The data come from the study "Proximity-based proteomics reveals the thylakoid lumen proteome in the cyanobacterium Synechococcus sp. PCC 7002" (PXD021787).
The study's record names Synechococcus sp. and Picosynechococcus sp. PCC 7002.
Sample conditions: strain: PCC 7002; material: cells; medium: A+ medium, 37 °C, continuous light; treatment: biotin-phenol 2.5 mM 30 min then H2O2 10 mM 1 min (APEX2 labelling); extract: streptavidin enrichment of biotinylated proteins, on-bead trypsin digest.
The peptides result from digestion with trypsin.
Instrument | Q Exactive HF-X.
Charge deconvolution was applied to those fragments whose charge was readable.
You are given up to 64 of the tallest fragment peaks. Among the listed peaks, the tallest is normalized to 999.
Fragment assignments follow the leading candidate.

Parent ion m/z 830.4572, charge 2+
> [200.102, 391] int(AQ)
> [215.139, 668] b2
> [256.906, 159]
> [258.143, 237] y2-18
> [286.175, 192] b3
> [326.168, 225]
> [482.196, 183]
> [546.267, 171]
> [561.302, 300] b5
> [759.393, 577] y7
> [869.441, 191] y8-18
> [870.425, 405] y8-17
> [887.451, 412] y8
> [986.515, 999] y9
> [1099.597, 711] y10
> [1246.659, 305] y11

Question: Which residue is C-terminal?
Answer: That is lysine (K).

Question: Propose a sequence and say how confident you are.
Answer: TLAQFLVQGNQALEK (0.99)

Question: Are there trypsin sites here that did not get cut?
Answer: It has none.

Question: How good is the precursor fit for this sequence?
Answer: Calculation gives m/z 830.4569, hence an error of +0.4 ppm.